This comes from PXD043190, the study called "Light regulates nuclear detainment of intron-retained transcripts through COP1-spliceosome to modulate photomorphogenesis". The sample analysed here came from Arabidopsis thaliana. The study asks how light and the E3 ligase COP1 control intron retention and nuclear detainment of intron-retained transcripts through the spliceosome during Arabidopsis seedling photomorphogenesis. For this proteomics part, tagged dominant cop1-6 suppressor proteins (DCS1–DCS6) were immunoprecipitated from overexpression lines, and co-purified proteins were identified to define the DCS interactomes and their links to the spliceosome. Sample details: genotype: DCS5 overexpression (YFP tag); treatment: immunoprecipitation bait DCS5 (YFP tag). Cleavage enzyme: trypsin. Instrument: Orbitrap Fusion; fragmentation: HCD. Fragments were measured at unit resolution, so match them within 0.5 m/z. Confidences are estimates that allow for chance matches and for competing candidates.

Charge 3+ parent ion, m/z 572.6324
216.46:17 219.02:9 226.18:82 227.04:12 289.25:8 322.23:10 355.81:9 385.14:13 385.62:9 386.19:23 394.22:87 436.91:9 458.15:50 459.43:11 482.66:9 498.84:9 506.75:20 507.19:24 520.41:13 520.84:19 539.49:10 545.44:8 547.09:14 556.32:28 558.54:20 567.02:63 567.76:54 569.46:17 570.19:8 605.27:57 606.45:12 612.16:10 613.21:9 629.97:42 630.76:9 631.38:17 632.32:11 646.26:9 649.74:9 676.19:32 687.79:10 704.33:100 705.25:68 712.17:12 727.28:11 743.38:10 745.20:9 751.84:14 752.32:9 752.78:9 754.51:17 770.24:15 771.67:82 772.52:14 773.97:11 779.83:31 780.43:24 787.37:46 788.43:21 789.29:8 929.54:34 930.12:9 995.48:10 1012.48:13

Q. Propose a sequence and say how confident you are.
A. GREDFVPKPEETRR
Certainty: 0.99

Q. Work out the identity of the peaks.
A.
y6: 787.37
y6^2: 394.22
y8: 1012.48
y8^2: 506.75
y9^2: 556.32
y10^2: 629.97
y12^2: 751.84
b4: 458.15
b5: 605.27
b6: 704.33
b8: 929.54
b13^2: 771.67
y8-17: 995.48
b10-18^2: 569.46
precursor-18^3: 567.02
b5 isotope: 606.45
y6 isotope: 788.43